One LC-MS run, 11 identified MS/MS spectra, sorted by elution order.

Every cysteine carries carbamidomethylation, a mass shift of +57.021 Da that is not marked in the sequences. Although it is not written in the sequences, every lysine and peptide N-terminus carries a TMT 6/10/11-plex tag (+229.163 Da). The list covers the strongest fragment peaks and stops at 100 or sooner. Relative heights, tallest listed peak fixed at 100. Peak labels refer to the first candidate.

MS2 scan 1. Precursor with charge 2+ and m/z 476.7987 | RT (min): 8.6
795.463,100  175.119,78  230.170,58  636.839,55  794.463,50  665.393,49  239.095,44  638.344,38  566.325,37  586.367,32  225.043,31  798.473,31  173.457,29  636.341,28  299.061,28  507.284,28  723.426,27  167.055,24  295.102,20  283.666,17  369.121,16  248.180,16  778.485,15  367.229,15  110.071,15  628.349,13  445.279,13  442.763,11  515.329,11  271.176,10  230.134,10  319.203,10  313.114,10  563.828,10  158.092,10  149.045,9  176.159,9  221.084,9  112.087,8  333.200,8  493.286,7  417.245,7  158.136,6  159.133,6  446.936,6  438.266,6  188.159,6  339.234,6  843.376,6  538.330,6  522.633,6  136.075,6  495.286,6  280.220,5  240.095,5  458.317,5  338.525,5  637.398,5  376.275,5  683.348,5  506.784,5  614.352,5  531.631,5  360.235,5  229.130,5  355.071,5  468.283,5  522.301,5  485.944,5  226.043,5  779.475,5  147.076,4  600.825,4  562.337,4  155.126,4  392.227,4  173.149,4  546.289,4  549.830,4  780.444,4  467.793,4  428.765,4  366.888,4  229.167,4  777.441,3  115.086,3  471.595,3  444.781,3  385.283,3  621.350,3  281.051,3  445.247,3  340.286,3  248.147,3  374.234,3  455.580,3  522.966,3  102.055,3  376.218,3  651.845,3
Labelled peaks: y1 +R at 175.119; y5 at 515.329; y6 +A at 586.367; b1 +H at 367.229; b2 +A at 438.266; b3 +G at 495.286; b4 +A at 566.325; b4^2+ at 283.666; b5 +V at 665.393; b5^2+ at 333.200; b6 +I at 778.485; y1-17 at 158.092; y2-17 at 271.176; a1 at 339.234; a4 at 538.330; a5 at 637.398; parent-18^2+ at 467.793; parent-17^2+ at 468.283; imm(H) at 110.071; imm(R-17) at 112.087; cleaved tag at 230.170
Best candidate: HAGAVIR
Estimated confidence: 99%
Formula: C39[13C]4H74N13[15N]O10
Order not fixed by the main ion series: none

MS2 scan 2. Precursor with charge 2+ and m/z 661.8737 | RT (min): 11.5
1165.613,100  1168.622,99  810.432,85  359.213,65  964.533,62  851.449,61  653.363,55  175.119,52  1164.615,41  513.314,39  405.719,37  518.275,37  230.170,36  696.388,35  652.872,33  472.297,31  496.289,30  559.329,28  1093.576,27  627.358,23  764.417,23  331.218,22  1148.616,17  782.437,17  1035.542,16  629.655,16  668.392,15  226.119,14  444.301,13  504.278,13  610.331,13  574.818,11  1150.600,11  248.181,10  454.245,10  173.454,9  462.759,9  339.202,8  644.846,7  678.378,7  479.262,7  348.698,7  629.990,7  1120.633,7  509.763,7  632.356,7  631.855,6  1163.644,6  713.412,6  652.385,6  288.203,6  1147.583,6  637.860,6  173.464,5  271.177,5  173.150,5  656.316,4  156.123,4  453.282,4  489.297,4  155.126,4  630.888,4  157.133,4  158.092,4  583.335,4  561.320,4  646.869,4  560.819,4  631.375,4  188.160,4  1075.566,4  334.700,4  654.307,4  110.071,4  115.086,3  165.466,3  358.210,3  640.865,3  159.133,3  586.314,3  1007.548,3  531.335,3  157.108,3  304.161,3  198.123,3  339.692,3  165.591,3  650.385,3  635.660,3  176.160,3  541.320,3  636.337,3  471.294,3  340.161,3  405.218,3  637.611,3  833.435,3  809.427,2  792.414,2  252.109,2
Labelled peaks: y1 +R at 175.119; y2 +I at 288.203; y4 +PQ at 513.314; y5 +N at 627.358; y6 +H at 764.417; y7 +S at 851.449; y8 +I at 964.533; b1 +E at 359.213; b2 +I at 472.297; b3 +S at 559.329; b4 +H at 696.388; b4^2+ at 348.698; b5 +N at 810.432; b5^2+ at 405.719; b6^2+ +P at 454.245; b7 +Q at 1035.542; b7^2+ at 518.275; b8 +I at 1148.616; b8^2+ at 574.818; y1-18 at 157.108; y1-17 at 158.092; y2-17 at 271.177; y4-17 at 496.289; y5-17 at 610.331; y7-18 at 833.435; b3-18 at 541.320; b4-18 at 678.378; b4-18^2+ at 339.692; b5-18 at 792.414; b7-17^2+ at 509.763; a1 at 331.218; a2 at 444.301; a3 at 531.335; a4 at 668.392; a5 at 782.437; a7 at 1007.548; a8 at 1120.633; parent-18^2+ at 652.872; parent-17^2+ at 653.363; int PQ-28 at 198.123; int PQ at 226.119; int HN at 252.109; int PQI at 339.202; int NPQ at 340.161; imm(H) at 110.071; cleaved tag at 230.170
Best candidate: EISHNPQIR
Estimated confidence: 99%
Formula: C54[13C]4H96N17[15N]O17
Order not fixed by the main ion series: none

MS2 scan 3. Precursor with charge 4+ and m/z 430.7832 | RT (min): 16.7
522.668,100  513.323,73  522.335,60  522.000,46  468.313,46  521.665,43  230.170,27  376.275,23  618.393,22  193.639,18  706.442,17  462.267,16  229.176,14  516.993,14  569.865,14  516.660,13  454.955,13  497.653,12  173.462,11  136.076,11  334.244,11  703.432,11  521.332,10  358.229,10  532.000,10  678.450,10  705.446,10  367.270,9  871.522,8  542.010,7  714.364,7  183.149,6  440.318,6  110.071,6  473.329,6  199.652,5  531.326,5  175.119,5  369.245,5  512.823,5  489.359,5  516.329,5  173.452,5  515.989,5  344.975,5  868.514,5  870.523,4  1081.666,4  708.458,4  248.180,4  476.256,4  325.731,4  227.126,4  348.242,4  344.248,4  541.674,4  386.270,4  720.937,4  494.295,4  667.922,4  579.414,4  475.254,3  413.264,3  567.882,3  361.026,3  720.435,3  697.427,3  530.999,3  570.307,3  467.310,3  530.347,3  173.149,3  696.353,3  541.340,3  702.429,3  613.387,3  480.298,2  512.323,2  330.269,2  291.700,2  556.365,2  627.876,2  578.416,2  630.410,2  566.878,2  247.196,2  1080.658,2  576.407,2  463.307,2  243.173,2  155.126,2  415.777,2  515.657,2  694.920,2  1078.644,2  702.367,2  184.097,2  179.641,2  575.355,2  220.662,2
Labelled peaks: y1 +K at 376.275; y2^2+ +K at 367.270; y4^2+ +YE at 513.323; y5^2+ +I at 569.865; y6^2+ +P at 618.393; y7^2+ +V at 667.922; b1 +R at 386.270; b1^2+ at 193.639; b2^2+ +V at 243.173; b3^2+ +P at 291.700; b4^2+ +I at 348.242; b6^2+ +YE at 494.295; b2-17 at 468.313; b4-17 at 678.450; imm(Y) at 136.076; cleaved tag at 230.170
Best candidate: RVPIYEKK
Estimated confidence: 99%
Formula: C72[13C]12H141N16[15N]3O18
Order not fixed by the main ion series: Y5-E6

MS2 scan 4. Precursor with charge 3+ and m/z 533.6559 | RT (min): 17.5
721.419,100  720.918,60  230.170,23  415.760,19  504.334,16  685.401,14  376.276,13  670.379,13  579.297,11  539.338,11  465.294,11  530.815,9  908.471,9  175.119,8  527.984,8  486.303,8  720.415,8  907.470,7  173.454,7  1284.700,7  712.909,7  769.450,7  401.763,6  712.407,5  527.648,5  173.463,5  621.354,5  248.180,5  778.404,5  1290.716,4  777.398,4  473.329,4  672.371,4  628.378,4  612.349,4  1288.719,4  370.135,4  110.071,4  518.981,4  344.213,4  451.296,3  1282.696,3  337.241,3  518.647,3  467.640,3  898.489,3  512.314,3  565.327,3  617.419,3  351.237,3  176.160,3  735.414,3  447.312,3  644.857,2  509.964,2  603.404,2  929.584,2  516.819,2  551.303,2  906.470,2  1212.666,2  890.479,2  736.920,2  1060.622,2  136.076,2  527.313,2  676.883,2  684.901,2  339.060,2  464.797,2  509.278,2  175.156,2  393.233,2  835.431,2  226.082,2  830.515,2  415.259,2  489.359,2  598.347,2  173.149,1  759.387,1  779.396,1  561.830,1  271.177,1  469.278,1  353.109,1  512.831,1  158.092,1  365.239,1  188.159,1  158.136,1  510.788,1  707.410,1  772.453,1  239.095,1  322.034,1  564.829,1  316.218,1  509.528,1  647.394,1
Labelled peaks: y1 +K at 376.276; y2 +Y at 539.338; y3 +M at 670.379; y4 +V at 769.450; y5 +E at 898.489; y6^2+ +K at 628.378; b1 +N at 344.213; b2^2+ +K at 351.237; b3 +E at 830.515; b3^2+ at 415.760; b4 +V at 929.584; b4^2+ at 465.294; b5 +M at 1060.622; b5^2+ at 530.815; b6^2+ +Y at 612.349; a1 at 316.218; parent-18^3+ at 527.648; parent-17^3+ at 527.984; imm(Y) at 136.076; cleaved tag at 230.170
Best candidate: NKEVMYK
Estimated confidence: 99%
Formula: C64[13C]12H126N13[15N]3O18S
Order not fixed by the main ion series: none
Apparently also in the isolation window: YGEPTLR, 2+, precursor 532.80. Ions: y1 at 175.119; y4 at 486.303; b3 at 579.297; y6 at 672.371; b5 at 777.398; b6 at 890.479

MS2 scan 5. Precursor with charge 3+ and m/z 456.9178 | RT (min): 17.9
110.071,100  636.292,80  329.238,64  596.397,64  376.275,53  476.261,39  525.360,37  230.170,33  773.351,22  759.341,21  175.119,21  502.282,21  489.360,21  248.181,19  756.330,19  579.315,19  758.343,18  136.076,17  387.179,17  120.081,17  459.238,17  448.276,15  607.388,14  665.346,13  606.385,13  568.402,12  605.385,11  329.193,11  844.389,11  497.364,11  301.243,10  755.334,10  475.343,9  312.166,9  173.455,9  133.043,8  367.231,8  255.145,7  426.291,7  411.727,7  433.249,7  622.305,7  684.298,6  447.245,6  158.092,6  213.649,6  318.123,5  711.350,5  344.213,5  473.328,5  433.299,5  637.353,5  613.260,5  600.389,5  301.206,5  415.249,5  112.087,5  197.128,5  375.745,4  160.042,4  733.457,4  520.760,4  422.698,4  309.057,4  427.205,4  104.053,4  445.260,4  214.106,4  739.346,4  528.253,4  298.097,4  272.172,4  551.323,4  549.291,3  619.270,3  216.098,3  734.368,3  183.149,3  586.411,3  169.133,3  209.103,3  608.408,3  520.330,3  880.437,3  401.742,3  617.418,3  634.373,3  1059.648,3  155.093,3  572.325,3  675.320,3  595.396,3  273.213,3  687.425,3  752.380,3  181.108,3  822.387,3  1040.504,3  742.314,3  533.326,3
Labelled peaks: y1 +R at 175.119; y2 +P at 272.172; y3 +G at 329.193; y4 +F at 476.261; y5 +C at 636.292; y6 +H at 773.351; y6^2+ at 387.179; y7 +A at 844.389; y7^2+ at 422.698; y9 +PV at 1040.504; y9^2+ at 520.760; b1 +V at 329.238; b2 +P at 426.291; b3 +V at 525.360; b4 +A at 596.397; b5 +H at 733.457; b5^2+ at 367.231; b6^2+ +C at 447.245; b8^2+ +FG at 549.291; y1-17 at 158.092; y2-17 at 255.145; y3-17 at 312.166; y4-17 at 459.238; y5-17 at 619.270; y6-17 at 756.330; a1 at 301.243; a3 at 497.364; a4 at 568.402; int PV-28 at 169.133; int AH-28 at 181.108; int PV at 197.128; int AH at 209.103; int HC at 298.097; imm(H) at 110.071; imm(R-17) at 112.087; imm(F) at 120.081; imm(C(cam)) at 133.043; cleaved tag at 230.170
Best candidate: VPVAHCFGPR
Estimated confidence: 99%
Formula: C59[13C]4H98N17[15N]O14S
Order not fixed by the main ion series: none
Apparently also in the isolation window: NTGYSQLK, 3+, precursor 456.93. Ions: y1 at 376.275; b2 at 445.260; y2 at 489.360; b3 at 502.282; y3 at 617.418; b4 at 665.346; b5 at 752.380; b6 at 880.437

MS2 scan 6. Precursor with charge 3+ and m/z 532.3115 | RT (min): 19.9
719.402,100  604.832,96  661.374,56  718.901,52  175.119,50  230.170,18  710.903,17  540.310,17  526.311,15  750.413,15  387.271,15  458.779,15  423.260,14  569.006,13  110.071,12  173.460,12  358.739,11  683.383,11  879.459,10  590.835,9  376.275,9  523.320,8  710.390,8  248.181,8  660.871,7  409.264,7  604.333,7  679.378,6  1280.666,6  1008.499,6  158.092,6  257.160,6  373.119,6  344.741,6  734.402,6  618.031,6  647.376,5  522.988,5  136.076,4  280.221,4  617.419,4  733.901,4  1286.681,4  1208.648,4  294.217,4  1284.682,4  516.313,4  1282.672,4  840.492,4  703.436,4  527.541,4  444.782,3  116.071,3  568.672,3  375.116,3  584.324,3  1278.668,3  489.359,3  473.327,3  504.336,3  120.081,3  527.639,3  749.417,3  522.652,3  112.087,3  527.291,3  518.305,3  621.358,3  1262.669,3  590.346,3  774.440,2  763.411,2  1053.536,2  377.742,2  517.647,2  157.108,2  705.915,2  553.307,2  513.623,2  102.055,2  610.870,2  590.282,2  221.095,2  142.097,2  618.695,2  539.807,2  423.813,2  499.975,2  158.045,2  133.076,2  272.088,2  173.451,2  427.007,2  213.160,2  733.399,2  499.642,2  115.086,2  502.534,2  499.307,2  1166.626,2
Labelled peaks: y1 +R at 175.119; y3 +LV at 387.271; y4 +E at 516.313; y5 +Y at 679.378; y6 +A at 750.413; y7 +E at 879.459; y8 +E at 1008.499; b1^2+ +K at 294.217; b2^2+ +E at 358.739; b3^2+ +E at 423.260; b4^2+ +A at 458.779; b5^2+ +Y at 540.310; b6 +E at 1208.648; b6^2+ at 604.832; b7^2+ +L at 661.374; b8^2+ +V at 710.903; y1-18 at 157.108; y1-17 at 158.092; y2-17 at 257.160; parent-18^3+ at 526.311; int LV at 213.160; imm(E) at 102.055; imm(R-17) at 112.087; imm(Y) at 136.076; cleaved tag at 230.170
Best candidate: KEEAYELVR
Estimated confidence: 99%
Formula: C66[13C]8H121N15[15N]2O21
Order not fixed by the main ion series: none

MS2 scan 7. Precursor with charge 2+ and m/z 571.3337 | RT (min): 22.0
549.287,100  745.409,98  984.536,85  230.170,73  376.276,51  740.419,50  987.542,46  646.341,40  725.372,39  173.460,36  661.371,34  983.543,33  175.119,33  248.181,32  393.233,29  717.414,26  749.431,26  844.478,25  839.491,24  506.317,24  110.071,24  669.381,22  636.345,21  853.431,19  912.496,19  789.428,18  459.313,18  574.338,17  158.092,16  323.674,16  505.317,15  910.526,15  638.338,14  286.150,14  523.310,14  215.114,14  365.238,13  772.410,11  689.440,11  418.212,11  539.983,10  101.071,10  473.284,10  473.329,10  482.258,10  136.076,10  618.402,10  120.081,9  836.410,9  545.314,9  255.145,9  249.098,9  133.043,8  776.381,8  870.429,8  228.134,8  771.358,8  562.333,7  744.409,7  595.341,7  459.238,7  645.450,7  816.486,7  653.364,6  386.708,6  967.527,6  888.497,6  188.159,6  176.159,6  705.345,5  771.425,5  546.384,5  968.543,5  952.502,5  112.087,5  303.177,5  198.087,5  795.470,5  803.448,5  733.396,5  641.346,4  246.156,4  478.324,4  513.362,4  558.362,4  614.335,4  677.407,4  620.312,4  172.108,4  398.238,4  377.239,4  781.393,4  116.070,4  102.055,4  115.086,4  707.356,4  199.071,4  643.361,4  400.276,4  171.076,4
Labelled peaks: y1 +R at 175.119; y3 +AG at 303.177; y5 +AV at 473.284; y6 +Y at 636.345; y7 +I at 749.431; b1 +Y at 393.233; b2 +I at 506.317; b3 +Y at 669.381; b4 +A at 740.419; b5 +V at 839.491; b6 +A at 910.526; y1-17 at 158.092; y2-17 at 215.114; y3-17 at 286.150; a1 at 365.238; a2 at 478.324; int VAG at 228.134; imm(R-17) at 112.087; imm(Y) at 136.076; cleaved tag at 230.170
Best candidate: YIYAVAGR
Estimated confidence: 99%
Formula: C51[13C]4H85N12[15N]O13
Order not fixed by the main ion series: none

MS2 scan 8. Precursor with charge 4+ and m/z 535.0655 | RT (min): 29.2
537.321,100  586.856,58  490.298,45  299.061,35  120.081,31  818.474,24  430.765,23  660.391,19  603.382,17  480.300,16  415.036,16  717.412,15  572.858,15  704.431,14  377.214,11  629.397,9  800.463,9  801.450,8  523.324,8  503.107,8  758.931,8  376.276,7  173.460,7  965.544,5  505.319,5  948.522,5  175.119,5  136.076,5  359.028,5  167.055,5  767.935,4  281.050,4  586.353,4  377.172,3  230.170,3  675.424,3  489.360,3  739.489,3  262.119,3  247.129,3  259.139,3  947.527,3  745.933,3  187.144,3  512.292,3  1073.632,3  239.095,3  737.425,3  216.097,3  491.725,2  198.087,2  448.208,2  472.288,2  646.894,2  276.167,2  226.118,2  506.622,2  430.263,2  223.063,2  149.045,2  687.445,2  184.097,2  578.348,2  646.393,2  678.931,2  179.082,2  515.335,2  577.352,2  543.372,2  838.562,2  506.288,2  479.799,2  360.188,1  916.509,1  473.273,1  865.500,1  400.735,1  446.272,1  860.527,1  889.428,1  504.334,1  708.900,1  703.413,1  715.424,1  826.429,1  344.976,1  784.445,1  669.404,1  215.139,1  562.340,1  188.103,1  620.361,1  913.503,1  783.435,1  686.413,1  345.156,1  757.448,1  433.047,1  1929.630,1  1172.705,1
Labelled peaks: y1 +R at 175.119; y2 +T at 276.167; y3 +T at 377.214; y4 +L at 490.298; y5 +I at 603.382; y6 +T at 704.431; y7 +N at 818.474; y8 +F at 965.544; b4 at 860.527; b4^2+ at 430.765; b5^2+ +V at 480.300; b6 +N at 1073.632; b6^2+ at 537.321; b7 +V at 1172.705; b7^2+ at 586.856; b8^2+ +F at 660.391; b9^2+ +N at 717.412; b10^2+ +T at 767.935; y2-17 at 259.139; y3-17 at 360.188; y4-18 at 472.288; y4-17 at 473.273; y5-17 at 586.353; y6-18 at 686.413; y7-18 at 800.463; y7-17 at 801.450; y7-18^2+ at 400.735; y8-18 at 947.527; y8-17 at 948.522; b7-17^2+ at 578.348; b9-17^2+ at 708.900; b10-18^2+ at 758.931; int TI-28 at 187.144; int NT-28 at 188.103; int NT-18 at 198.087; int TI at 215.139; int NT at 216.097; int FN at 262.119; imm(F) at 120.081; cleaved tag at 230.170
Best candidate: KGTDVNVFNTILTTR
Estimated confidence: 99%
Formula: C89[13C]8H163N23[15N]2O28
Order not fixed by the main ion series: K1-D4

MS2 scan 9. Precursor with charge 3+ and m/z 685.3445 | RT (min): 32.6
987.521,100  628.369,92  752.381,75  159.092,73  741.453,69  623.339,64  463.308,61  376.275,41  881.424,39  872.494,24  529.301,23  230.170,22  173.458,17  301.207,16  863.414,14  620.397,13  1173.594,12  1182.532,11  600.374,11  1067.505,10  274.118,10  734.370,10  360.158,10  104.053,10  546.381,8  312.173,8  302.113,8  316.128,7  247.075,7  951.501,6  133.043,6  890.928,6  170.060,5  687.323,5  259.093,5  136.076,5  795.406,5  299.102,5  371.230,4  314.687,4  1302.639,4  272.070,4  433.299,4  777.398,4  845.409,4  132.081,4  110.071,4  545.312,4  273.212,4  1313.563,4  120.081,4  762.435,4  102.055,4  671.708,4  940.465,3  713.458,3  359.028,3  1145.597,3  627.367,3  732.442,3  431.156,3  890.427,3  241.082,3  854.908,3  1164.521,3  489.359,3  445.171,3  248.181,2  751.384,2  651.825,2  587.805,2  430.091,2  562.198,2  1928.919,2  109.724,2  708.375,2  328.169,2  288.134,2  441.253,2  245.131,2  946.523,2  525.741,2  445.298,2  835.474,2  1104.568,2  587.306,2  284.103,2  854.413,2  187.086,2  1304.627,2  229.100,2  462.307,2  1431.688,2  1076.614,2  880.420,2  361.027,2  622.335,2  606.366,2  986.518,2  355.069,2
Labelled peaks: y1 +K at 376.275; y2 +S at 463.308; y3 +C at 623.339; y3^2+ at 312.173; y4 +E at 752.381; y5 +E at 881.424; y6 +W at 1067.505; y7 +D at 1182.532; y8 +M at 1313.563; b1 +A at 301.207; b3 +PM at 529.301; b4 +V at 628.369; b5 +I at 741.453; b6 +M at 872.494; b7 +D at 987.521; b8 +W at 1173.594; b9 +E at 1302.639; b10 +E at 1431.688; y2-18 at 445.298; y4-18 at 734.370; y5-18 at 863.414; y6-17^2+ at 525.741; y7-18 at 1164.521; a1 at 273.212; a4 at 600.374; a5 at 713.458; int PM at 229.100; int EE-18 at 241.082; int IM at 245.131; int MD at 247.075; int EE at 259.093; int DW-28 at 274.118; int WE-28 at 288.134; int DW at 302.113; int WE at 316.128; int PMV at 328.169; int IMD at 360.158; int DWE at 431.156; int PMVI at 441.253; int WEE at 445.171; int MDWE at 562.198; int PMVIMD at 687.323; imm(E) at 102.055; imm(M) at 104.053; imm(C(cam)) at 133.043; imm(W) at 159.092; cleaved tag at 230.170
Best candidate: APMVIMDWEECSK
Estimated confidence: 99%
Formula: C84[13C]8H146N18[15N]2O26S3
Order not fixed by the main ion series: P2-M3

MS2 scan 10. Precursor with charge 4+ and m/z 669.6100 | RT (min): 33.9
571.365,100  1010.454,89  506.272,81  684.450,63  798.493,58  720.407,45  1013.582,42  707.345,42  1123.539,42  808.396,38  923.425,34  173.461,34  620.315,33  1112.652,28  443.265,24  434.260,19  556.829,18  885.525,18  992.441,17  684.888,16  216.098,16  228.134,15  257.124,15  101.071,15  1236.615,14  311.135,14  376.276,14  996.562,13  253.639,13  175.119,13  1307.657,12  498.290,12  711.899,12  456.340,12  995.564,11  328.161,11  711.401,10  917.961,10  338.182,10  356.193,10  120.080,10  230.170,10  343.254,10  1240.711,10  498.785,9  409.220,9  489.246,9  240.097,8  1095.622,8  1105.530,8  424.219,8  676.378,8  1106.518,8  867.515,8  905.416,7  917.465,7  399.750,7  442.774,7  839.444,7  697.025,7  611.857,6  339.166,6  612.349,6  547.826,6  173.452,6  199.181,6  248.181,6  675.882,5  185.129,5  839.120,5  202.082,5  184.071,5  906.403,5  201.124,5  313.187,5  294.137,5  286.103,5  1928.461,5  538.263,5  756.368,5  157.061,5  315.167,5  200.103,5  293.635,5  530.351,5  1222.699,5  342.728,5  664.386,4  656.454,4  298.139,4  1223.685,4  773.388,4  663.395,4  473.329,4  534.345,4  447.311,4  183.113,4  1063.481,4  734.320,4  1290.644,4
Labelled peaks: y1 +R at 175.119; y2 +Y at 338.182; y3 +A at 409.220; y4 +P at 506.272; y4^2+ at 253.639; y5 +N at 620.315; y6 +S at 707.345; y7 +T at 808.396; y8 +D at 923.425; y9 +S at 1010.454; y10 +L at 1123.539; y11 +L at 1236.615; y12 +A at 1307.657; b1 +I at 343.254; b2 +L at 456.340; b3 +D at 571.365; b4 +I at 684.450; b5 +N at 798.493; b6 +S at 885.525; b7 +Q at 1013.582; b8 +V at 1112.652; b9 +Q at 1240.711; y4-17 at 489.246; y8-18 at 905.416; y8-17 at 906.403; y9-18 at 992.441; y10-18 at 1105.530; y10-17 at 1106.518; y12-17 at 1290.644; y14-18^2+ at 773.388; b6-18 at 867.515; b7-18 at 995.564; b7-17 at 996.562; b8-17 at 1095.622; b9-18 at 1222.699; b9-17 at 1223.685; a4 at 656.454; int LS-18 at 183.113; int NS-18 at 184.071; int AL at 185.129; int QA at 200.103; int LS at 201.124; int NS at 202.082; int SQ at 216.098; int IN at 228.134; int QQ at 257.124; int QAL at 313.187; int INS at 315.167; int QQA at 328.161; int QVQ at 356.193; imm(Q) at 101.071; cleaved tag at 230.170
Best candidate: ILDINSQVQQALLSDTSNPAYR
Estimated confidence: 99%
Formula: C113[13C]4H192N31[15N]O39
Order not fixed by the main ion series: none

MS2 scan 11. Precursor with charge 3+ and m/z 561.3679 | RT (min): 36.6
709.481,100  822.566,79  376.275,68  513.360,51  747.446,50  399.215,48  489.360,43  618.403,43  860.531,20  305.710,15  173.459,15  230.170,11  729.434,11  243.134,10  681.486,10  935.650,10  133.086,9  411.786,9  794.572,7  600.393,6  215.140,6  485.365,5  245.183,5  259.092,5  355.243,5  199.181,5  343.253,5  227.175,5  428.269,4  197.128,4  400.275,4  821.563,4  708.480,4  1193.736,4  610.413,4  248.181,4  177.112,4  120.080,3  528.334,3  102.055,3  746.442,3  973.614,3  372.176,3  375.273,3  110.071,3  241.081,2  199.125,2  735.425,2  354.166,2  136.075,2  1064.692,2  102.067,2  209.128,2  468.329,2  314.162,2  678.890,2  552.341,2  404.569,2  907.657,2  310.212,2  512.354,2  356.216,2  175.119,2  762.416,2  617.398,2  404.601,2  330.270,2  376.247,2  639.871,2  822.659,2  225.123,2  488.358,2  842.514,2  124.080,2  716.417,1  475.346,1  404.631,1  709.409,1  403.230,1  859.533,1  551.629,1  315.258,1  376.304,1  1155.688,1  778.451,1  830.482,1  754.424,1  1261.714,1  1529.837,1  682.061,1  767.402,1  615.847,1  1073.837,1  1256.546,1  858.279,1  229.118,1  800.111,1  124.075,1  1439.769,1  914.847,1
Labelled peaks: y1 +K at 376.275; y2 +L at 489.360; y2^2+ at 245.183; y3 +E at 618.403; y4 +E at 747.446; y5 +L at 860.531; y6 +L at 973.614; b1 +L at 343.253; b2 +G at 400.275; b3 +L at 513.360; b4 +P at 610.413; b5 +V at 709.481; b6 +L at 822.566; b7 +L at 935.650; b8 +E at 1064.692; b9 +E at 1193.736; y3-18 at 600.393; y4-18 at 729.434; y5-18 at 842.514; y7-17^2+ at 528.334; a1 at 315.258; a3 at 485.365; a5 at 681.486; a6 at 794.572; a7 at 907.657; int PV at 197.128; int LL-28 at 199.181; int LE-28 at 215.140; int LE-18 at 225.123; int LL at 227.175; int EE-18 at 241.081; int LE at 243.134; int EE at 259.092; int LPV at 310.212; int LEE-18 at 354.166; int LLE at 356.216; int LEE at 372.176; int PVLLE at 552.341; imm(E) at 102.055; cleaved tag at 230.170
Best candidate: LGLPVLLEELK
Estimated confidence: 99%
Formula: C74[13C]8H142N14[15N]2O20
Order not fixed by the main ion series: none

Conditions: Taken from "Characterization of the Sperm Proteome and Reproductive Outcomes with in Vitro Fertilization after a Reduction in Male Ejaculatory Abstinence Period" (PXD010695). Sample organism: Homo sapiens. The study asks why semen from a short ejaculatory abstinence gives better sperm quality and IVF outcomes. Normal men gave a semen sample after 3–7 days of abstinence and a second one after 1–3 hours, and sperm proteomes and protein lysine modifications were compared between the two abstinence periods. Sample details: material: sperm from semen; clinical group: normal. Digestion enzyme: trypsin. The spectra come from Orbitrap Fusion, and fragmentation was by HCD.